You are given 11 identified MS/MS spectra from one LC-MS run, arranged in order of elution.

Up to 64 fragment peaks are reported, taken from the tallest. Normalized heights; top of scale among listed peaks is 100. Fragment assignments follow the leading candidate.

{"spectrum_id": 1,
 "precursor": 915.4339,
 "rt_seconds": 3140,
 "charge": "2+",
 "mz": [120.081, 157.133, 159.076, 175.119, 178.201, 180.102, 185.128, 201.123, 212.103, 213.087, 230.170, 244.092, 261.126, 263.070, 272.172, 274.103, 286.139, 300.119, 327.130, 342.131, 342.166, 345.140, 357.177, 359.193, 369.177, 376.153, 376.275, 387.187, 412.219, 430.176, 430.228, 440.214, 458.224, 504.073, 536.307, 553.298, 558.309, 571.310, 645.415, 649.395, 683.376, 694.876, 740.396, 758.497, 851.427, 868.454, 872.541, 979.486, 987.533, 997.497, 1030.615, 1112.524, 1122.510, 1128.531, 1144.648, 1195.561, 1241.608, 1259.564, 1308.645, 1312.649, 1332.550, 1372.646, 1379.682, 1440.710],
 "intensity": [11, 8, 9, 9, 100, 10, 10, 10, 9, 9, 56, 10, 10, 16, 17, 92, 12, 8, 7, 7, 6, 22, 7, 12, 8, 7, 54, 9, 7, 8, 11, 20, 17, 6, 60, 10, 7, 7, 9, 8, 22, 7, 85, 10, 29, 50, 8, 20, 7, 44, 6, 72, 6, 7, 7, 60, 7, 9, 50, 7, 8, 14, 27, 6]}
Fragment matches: 376.28 = y1 | 536.31 = y2 | 683.38 = y3 | 740.40 = y4 | 868.45 = y5 | 997.50 = y6 | 1112.52 = y7 | 1259.56 = y8 | 1372.65 = y9 | 159.08 = b2 | 274.10 = b3 | 387.19 = b4 | 458.22 = b5 | 571.31 = b6 | 851.43 = y5-NH3 | 979.49 = y6-H2O | 1195.56 = y8-CH4SO | 1308.65 = y9-CH4SO | 1379.68 = y10-CH4SO | 369.18 = b4-H2O | 440.21 = b5-H2O | 553.30 = b6-H2O | 359.19 = a4 | 430.23 = a5 | 157.13 = internal IA-CO | 185.13 = internal IA | 261.13 = internal LM(+15.99) | 263.07 = internal M(+15.99)D | 286.14 = internal GDI | 357.18 = internal GDIA | 376.15 = internal LM(+15.99)D | 120.08 = Imm-F | 230.17 = tag ion
Call: TGDIALM(+15.99)DEQGFC(+57.02)K(+229.16) (prob. 0.99)

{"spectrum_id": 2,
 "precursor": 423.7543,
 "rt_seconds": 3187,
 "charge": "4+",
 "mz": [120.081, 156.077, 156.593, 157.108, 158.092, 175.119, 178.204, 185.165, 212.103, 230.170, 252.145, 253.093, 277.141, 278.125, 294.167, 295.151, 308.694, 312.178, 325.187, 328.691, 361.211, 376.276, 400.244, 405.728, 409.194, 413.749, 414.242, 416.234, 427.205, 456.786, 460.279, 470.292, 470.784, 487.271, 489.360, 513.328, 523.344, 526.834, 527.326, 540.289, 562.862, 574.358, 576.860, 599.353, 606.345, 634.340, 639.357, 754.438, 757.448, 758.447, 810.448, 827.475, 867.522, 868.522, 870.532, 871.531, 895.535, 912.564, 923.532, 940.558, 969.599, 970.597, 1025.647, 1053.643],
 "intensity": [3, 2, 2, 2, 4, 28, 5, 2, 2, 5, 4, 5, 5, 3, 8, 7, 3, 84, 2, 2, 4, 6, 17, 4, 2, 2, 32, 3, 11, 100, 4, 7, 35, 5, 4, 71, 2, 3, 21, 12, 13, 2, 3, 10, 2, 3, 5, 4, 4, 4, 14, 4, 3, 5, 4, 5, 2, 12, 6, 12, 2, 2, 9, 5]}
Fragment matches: 175.12 = y1 | 312.18 = y2 | 156.59 = y2^2+ | 427.21 = y3 | 540.29 = y4 | 639.36 = y5 | 361.21 = b1 | 460.28 = b2 | 308.69 = b3^2+ | 827.48 = b6 | 414.24 = b6^2+ | 940.56 = b7 | 470.78 = b7^2+ | 1053.64 = b8 | 527.33 = b8^2+ | 576.86 = b9^2+ | 157.11 = y1-H2O | 158.09 = y1-NH3 | 294.17 = y2-H2O | 295.15 = y2-NH3 | 409.19 = y3-H2O | 599.35 = b3-NH3 | 810.45 = b6-NH3 | 405.73 = b6-NH3^2+ | 923.53 = b7-NH3 | 912.56 = a7 | 1025.65 = a8 | 212.10 = internal PGG | 253.09 = internal DH | 325.19 = internal PGGL | 230.17 = tag ion
Call: (+229.16)-MVRPGGLLVIDHR (prob. 0.99)

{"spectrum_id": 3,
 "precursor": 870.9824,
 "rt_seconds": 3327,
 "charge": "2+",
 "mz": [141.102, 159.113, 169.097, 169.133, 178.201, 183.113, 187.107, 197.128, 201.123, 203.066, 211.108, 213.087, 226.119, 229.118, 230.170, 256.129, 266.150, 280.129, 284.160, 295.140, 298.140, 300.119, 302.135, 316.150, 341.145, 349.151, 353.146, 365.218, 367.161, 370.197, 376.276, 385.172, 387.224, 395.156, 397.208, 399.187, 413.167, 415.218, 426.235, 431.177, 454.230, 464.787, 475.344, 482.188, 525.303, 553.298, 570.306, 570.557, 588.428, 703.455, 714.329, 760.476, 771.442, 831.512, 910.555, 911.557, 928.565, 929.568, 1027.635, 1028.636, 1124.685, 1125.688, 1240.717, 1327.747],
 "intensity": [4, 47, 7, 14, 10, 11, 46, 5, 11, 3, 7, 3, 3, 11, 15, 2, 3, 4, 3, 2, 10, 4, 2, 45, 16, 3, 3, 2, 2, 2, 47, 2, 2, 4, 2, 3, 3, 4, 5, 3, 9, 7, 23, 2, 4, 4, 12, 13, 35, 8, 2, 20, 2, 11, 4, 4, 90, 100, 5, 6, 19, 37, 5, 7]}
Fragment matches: 376.28 = y1 | 475.34 = y2 | 588.43 = y3 | 703.46 = y4 | 760.48 = y5 | 831.51 = y6 | 928.57 = y7 | 464.79 = y7^2+ | 1027.64 = y8 | 1124.69 = y9 | 187.11 = b2 | 316.15 = b3 | 415.22 = b4 | 714.33 = b7 | 910.56 = y7-H2O | 169.10 = b2-H2O | 298.14 = b3-H2O | 397.21 = b4-H2O | 159.11 = a2 | 387.22 = a4 | 169.13 = internal PV-CO | 197.13 = internal PV | 201.12 = internal VE-CO | 203.07 = internal SD | 211.11 = internal VE-H2O | 213.09 = internal DP | 226.12 = internal PAG | 229.12 = internal VE | 300.12 = internal SDP | 302.14 = internal VSD | 341.15 = internal PAGD | 365.22 = internal PVPA | 399.19 = internal VSDP | 431.18 = internal EVSD | 454.23 = internal PAGDL | 553.30 = internal PAGDLV | 230.17 = tag ion | 929.57 = y7 isotope | 1028.64 = y8 isotope
Call: SVEVSDPVPAGDLVK(+229.16) (prob. 0.99)

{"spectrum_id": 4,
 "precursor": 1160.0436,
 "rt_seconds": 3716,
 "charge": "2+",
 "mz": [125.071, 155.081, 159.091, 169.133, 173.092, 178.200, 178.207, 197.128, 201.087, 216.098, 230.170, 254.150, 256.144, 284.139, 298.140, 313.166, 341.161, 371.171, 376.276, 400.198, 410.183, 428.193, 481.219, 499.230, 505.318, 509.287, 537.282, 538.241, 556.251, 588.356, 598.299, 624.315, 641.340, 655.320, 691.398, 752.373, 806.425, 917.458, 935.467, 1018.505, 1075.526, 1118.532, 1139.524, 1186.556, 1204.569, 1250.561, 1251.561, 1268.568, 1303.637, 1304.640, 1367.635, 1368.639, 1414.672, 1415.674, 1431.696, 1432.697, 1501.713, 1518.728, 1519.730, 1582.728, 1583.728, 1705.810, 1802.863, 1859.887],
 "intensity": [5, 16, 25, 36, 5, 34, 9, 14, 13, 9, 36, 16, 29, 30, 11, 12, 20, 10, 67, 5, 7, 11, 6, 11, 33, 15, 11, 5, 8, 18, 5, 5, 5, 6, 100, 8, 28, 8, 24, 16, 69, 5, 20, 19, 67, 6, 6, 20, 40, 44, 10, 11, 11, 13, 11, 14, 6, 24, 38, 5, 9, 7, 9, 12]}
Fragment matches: 376.28 = y1 | 505.32 = y2 | 691.40 = y3 | 806.43 = y4 | 935.47 = y5 | 1139.52 = y7 | 1268.57 = y8 | 1367.64 = y9 | 1582.73 = y11 | 201.09 = b2 | 298.14 = b3 | 917.46 = y5-H2O | 1018.51 = y6-CH4SO | 1075.53 = y7-CH4SO | 1204.57 = y8-CH4SO | 1250.56 = y8-H2O | 1303.64 = y9-CH4SO | 1431.70 = y10-CH4SO | 1518.73 = y11-CH4SO | 173.09 = a2 | 254.15 = internal PVG | 341.16 = internal GPW | 371.17 = internal PWS | 428.19 = internal GPWS | 499.23 = internal PWSQ | 537.28 = internal PVGPW | 598.30 = internal PWSQV | 624.32 = internal PVGPWS | 159.09 = Imm-W | 230.17 = tag ion | 1251.56 = y8-H2O isotope | 1304.64 = y9-CH4SO isotope | 1368.64 = y9 isotope | 1432.70 = y10-CH4SO isotope | 1519.73 = y11-CH4SO isotope | 1583.73 = y11 isotope
Call: AEPVGPWSQVEGM(+15.99)EDWEK(+229.16) (prob. 0.99)

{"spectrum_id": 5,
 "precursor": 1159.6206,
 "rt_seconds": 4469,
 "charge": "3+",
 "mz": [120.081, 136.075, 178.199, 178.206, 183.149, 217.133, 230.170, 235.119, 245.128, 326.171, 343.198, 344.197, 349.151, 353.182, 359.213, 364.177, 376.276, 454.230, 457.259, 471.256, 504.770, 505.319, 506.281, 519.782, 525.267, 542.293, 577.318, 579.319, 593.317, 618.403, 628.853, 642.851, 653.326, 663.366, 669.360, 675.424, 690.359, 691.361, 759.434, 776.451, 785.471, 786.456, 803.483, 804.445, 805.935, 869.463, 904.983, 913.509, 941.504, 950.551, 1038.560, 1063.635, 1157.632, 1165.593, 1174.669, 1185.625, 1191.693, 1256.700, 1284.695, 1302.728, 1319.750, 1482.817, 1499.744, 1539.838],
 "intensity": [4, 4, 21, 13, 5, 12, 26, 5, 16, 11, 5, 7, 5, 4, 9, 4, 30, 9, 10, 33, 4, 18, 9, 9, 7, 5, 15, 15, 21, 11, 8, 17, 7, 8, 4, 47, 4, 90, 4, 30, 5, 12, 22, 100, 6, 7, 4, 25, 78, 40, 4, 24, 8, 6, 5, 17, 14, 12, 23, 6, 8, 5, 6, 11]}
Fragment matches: 376.28 = y1 | 505.32 = y2 | 618.40 = y3 | 675.42 = y4 | 803.48 = y5 | 950.55 = y6 | 1063.64 = y7 | 1191.69 = y8 | 1319.75 = y9 | 1482.82 = y10 | 1539.84 = y11 | 359.21 = b1 | 506.28 = b2 | 577.32 = b3 | 691.36 = b4 | 804.45 = b5 | 941.50 = b6 | 471.26 = b6^2+ | 1038.56 = b7 | 519.78 = b7^2+ | 1185.63 = b8 | 593.32 = b8^2+ | 1284.70 = b9 | 642.85 = b9^2+ | 869.46 = b13^2+ | 904.98 = b14^2+ | 785.47 = y5-H2O | 786.46 = y5-NH3 | 1174.67 = y8-NH3 | 1302.73 = y9-NH3 | 663.37 = a4 | 776.45 = a5 | 913.51 = a6 | 1157.63 = a8 | 1256.70 = a9 | 217.13 = internal PF-CO | 235.12 = internal HP | 245.13 = internal PF | 326.17 = internal PLD | 344.20 = internal PFV | 349.15 = internal QGY | 454.23 = internal PLDQ | 525.27 = internal PLDQA | 653.33 = internal PLDQAQ | 669.36 = internal PFVPLD | 120.08 = Imm-F | 136.08 = Imm-Y | 230.17 = tag ion
Call: (+229.16)-EFANIHPFVPLDQAQGYQQLFQGLEK(+229.16) isolated at M+1 (prob. 0.99)

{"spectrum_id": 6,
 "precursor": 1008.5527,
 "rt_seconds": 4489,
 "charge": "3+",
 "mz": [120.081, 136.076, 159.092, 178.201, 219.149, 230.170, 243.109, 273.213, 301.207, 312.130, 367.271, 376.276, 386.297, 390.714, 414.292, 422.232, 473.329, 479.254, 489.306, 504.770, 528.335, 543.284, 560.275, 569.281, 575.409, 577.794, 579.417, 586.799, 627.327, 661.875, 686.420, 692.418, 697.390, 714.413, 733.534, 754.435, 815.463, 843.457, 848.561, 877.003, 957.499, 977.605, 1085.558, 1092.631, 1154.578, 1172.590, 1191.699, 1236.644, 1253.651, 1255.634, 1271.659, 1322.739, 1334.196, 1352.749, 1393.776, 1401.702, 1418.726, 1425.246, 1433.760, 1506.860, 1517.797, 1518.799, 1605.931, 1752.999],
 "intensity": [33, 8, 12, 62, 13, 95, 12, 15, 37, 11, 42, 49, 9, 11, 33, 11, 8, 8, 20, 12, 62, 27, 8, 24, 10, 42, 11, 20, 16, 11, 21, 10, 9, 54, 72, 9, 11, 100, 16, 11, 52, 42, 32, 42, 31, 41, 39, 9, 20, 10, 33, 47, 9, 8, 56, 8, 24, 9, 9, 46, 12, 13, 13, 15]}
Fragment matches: 376.28 = y1 | 733.53 = y2 | 367.27 = y2^2+ | 848.56 = y3 | 977.61 = y4 | 489.31 = y4^2+ | 1092.63 = y5 | 1191.70 = y6 | 1322.74 = y7 | 661.88 = y7^2+ | 1393.78 = y8 | 697.39 = y8^2+ | 1506.86 = y9 | 1605.93 = y10 | 1753.00 = y11 | 877.00 = y11^2+ | 301.21 = b1 | 414.29 = b2 | 528.34 = b3 | 714.41 = b4 | 843.46 = b5 | 957.50 = b6 | 1085.56 = b7 | 1172.59 = b8 | 1271.66 = b9 | 1418.73 = b10 | 1517.80 = b11 | 1154.58 = b8-H2O | 1253.65 = b9-H2O | 1401.70 = b10-NH3 | 273.21 = a1 | 386.30 = a2 | 686.42 = a4 | 815.46 = a5 | 243.11 = internal NQ | 120.08 = Imm-F | 159.09 = Imm-W | 230.17 = tag ion | 1518.80 = b11 isotope
Call: (+229.16)-ALNWENQSVFVLAMVDEDK(+229.16)K(+229.16) (prob. 0.99)

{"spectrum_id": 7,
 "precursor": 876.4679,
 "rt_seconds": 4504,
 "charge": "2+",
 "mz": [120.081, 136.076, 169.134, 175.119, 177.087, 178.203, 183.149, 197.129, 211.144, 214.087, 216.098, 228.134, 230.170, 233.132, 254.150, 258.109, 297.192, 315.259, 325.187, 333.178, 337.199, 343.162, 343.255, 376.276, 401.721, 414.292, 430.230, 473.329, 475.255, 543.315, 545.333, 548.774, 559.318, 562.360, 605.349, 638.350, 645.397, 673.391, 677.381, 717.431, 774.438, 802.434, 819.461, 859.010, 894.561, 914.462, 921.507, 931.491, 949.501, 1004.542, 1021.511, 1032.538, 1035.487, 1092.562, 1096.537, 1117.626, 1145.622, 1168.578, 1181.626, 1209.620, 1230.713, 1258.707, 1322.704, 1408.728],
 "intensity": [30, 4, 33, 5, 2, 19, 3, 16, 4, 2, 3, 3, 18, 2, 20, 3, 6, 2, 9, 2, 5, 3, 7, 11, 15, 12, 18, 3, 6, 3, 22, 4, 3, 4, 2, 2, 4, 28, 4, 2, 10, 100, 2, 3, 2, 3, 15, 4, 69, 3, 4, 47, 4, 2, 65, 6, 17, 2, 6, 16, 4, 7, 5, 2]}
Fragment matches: 177.09 = y2 | 333.18 = y4 | 430.23 = y5 | 543.32 = y6 | 343.26 = b1 | 414.29 = b2 | 545.33 = b3 | 673.39 = b4 | 802.43 = b5 | 949.50 = b6 | 1096.54 = b7 | 1209.62 = b8 | 1322.70 = b9 | 216.10 = y3-H2O | 931.49 = b6-H2O | 1032.54 = b7-CH4SO | 1145.62 = b8-CH4SO | 1258.71 = b9-CH4SO | 315.26 = a1 | 645.40 = a4 | 774.44 = a5 | 921.51 = a6 | 1181.63 = a8 | 169.13 = internal PV-CO | 183.15 = internal LP-CO | 197.13 = internal PV | 211.14 = internal LP | 228.13 = internal VGA | 254.15 = internal PVG | 258.11 = internal QE | 325.19 = internal PVGA | 120.08 = Imm-F | 230.17 = tag ion
Call: (+229.16)-LAMQEFM(+15.99)ILPVGAS (prob. 0.99)

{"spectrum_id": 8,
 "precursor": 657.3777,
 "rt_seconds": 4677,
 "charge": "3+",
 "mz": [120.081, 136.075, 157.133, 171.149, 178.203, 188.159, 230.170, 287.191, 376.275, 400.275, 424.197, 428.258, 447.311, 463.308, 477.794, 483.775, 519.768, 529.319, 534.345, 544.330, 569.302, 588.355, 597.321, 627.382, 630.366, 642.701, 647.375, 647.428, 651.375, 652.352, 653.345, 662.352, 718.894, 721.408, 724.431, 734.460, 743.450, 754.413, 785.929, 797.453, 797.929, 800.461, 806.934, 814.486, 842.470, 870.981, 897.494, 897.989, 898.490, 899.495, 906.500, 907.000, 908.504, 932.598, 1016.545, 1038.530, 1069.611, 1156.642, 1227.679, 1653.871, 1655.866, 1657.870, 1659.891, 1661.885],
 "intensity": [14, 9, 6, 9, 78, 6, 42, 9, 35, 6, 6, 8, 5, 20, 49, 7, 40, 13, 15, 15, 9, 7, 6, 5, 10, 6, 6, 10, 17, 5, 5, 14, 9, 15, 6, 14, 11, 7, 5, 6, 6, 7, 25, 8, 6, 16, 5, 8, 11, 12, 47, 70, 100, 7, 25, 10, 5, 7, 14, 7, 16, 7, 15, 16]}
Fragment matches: 376.28 = y1 | 463.31 = y2 | 534.35 = y3 | 647.43 = y4 | 734.46 = y5 | 932.60 = y7 | 1069.61 = y8 | 1156.64 = y9 | 1227.68 = y10 | 721.41 = y12^2+ | 785.93 = y13^2+ | 842.47 = y14^2+ | 287.19 = b1 | 400.28 = b2 | 529.32 = b3 | 630.37 = b4 | 743.45 = b5 | 814.49 = b6 | 1038.53 = b8 | 651.38 = parent-H2O^3+ | 230.17 = tag ion
Call: (+229.16)-GLETIASDVVSLASK(+229.16), carrying a sodium ion in place of a proton (+21.982 Da) at an undetermined site (prob. 0.90)

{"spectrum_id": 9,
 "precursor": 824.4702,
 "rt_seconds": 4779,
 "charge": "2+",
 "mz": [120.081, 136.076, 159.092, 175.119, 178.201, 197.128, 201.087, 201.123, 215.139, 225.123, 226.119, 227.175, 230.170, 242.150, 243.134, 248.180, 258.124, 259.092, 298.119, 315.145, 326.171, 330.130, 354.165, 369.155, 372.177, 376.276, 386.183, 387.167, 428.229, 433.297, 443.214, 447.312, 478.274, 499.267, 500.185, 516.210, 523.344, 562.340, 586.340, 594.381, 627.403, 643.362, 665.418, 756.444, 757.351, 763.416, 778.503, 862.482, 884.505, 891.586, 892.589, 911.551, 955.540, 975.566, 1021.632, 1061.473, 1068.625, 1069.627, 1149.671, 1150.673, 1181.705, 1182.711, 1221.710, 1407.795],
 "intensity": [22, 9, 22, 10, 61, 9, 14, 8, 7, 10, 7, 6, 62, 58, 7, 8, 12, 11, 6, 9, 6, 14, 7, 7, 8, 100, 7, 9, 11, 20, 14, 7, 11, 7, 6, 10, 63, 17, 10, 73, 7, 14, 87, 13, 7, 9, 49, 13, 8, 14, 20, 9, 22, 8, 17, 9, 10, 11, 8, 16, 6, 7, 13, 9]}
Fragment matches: 376.28 = y1 | 523.34 = y2 | 594.38 = y3 | 665.42 = y4 | 778.50 = y5 | 891.59 = y6 | 1149.67 = y8 | 242.15 = b2 | 428.23 = b3 | 499.27 = b4 | 757.35 = b6 | 225.12 = b2-NH3 | 201.09 = internal AE | 215.14 = internal EL-CO | 227.18 = internal LI | 243.13 = internal EL | 258.12 = internal WA | 259.09 = internal EE | 315.15 = internal QW | 330.13 = internal AEE | 354.17 = internal EEL-H2O | 369.16 = internal WAE-H2O | 372.18 = internal EEL | 386.18 = internal QWA | 387.17 = internal WAE | 443.21 = internal AEEL | 516.21 = internal WAEE | 120.08 = Imm-F | 159.09 = Imm-W | 230.17 = tag ion
Call: IQWAEELIAAFK(+229.16) (prob. 0.99)

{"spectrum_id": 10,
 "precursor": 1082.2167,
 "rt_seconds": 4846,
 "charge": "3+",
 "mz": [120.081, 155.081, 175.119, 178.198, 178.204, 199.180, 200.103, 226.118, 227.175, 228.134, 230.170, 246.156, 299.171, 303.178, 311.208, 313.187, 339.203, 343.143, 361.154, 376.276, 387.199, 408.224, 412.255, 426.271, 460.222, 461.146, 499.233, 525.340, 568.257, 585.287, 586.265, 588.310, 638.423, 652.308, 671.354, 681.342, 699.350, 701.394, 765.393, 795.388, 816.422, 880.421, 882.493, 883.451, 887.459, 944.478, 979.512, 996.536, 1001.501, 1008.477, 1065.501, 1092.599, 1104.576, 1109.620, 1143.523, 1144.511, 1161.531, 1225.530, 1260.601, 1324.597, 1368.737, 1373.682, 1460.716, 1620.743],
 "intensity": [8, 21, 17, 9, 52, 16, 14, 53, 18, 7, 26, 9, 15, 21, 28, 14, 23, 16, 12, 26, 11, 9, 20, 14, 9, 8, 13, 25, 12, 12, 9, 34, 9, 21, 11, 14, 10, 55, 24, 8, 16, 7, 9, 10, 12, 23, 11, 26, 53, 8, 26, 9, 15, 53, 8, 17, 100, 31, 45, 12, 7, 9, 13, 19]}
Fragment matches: 175.12 = y1 | 246.16 = y2 | 652.31 = y6 | 765.39 = y7 | 880.42 = y8 | 1008.48 = y10 | 1065.50 = y11 | 1225.53 = y12 | 1324.60 = y13 | 227.18 = b2 | 426.27 = b4 | 525.34 = b5 | 638.42 = b6 | 882.49 = b8 | 996.54 = b9 | 1109.62 = b10 | 588.31 = y6-CH4SO | 701.39 = y7-CH4SO | 816.42 = y8-CH4SO | 887.46 = y9-CH4SO | 944.48 = y10-CH4SO | 1001.50 = y11-CH4SO | 1161.53 = y12-CH4SO | 1260.60 = y13-CH4SO | 1373.68 = y14-CH4SO | 1460.72 = y15-CH4SO | 1620.74 = y16-CH4SO | 979.51 = b9-NH3 | 1092.60 = b10-NH3 | 199.18 = a2 | 226.12 = internal PGA | 299.17 = internal AQV | 313.19 = internal IAQ | 339.20 = internal LPGA | 343.14 = internal IC(+57.02)S-H2O | 361.15 = internal IC(+57.02)S | 412.26 = internal IAQV | 460.22 = internal C(+57.02)SLV | 499.23 = internal PGAIC(+57.02) | 586.27 = internal PGAIC(+57.02)S
Call: IIAQVLEDNLLPGAIC(+57.02)SLVC(+57.02)GGADIGTTM(+15.99)AR (prob. 0.99)

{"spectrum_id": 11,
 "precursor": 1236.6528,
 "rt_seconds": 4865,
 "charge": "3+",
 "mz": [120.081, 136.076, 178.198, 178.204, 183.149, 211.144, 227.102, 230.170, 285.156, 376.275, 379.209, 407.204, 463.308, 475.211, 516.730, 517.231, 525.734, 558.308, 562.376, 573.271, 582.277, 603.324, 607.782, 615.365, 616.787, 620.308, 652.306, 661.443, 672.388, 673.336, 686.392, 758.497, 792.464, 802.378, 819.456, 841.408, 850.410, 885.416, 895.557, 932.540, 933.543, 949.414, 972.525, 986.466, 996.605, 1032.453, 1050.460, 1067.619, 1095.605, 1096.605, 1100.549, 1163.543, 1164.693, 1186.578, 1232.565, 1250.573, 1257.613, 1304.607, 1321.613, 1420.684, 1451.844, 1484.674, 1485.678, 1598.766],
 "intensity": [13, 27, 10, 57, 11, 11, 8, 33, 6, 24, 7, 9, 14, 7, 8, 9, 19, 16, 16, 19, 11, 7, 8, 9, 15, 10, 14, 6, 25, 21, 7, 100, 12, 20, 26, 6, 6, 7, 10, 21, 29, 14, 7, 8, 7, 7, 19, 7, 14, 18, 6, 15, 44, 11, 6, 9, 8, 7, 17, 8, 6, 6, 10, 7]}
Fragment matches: 376.28 = y1 | 463.31 = y2 | 562.38 = y3 | 661.44 = y4 | 758.50 = y5 | 895.56 = y6 | 996.61 = y7 | 1164.69 = y9 | 1451.84 = y12 | 558.31 = b4 | 673.34 = b5 | 802.38 = b6 | 949.41 = b7 | 1050.46 = b8 | 1163.54 = b9 | 1250.57 = b10 | 1321.61 = b11 | 1484.67 = b12 | 885.42 = b7-CH4SO | 986.47 = b8-CH4SO | 1032.45 = b8-H2O | 1186.58 = b10-CH4SO | 1232.57 = b10-H2O | 1257.61 = b11-CH4SO | 1420.68 = b12-CH4SO | 183.15 = internal LP-CO | 211.14 = internal LP | 407.20 = internal PATH | 603.32 = internal PATHPV | 136.08 = Imm-Y | 230.17 = tag ion | 1485.68 = b12 isotope
Call: (+229.16)-GGVDDEM(+15.99)TLSAYITMALLESSLPATHPVVSK(+229.16) isolated at M+1 (prob. 0.99)

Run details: Sample species: Mus musculus. The sample: run type: fraction series; material: liver; genotype: Hlcs floxed; time: 24 h fasted; tmt mix: eGFP-injected control and iCre-injected Hlcs liver knockout; fraction: 10. Proteins were digested with trypsin. Spectra from Orbitrap Fusion Lumos, fragmentation method HCD.